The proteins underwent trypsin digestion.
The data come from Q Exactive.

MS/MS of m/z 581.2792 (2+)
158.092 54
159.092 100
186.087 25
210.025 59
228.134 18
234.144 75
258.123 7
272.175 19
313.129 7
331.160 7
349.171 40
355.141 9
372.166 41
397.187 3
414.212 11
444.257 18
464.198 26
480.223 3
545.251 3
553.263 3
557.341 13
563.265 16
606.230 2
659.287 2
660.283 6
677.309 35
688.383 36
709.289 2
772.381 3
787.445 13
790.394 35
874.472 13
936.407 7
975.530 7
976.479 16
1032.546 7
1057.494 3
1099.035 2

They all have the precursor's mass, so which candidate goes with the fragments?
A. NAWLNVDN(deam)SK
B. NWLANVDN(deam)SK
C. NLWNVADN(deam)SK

Selected: A, NAWLNVDN(deam)SK. For the b and y ions, the match counts are 9 for A, 6 for B and 5 for C.

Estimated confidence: confident, 99%
Peak assignments:
y2 234.144
y3 349.171
y4 464.198
y5 563.265
y6 677.309
y7 790.394
y8 976.479
b2 186.087
b3 372.166
y3-18 331.160
y5-18 545.251
y6-17 660.283
y7-18 772.381
y8-17^2 480.223
b3-17 355.141
a2 158.092
internal LN 228.134
internal AW 258.123
internal WLN 414.212
immonium W 159.092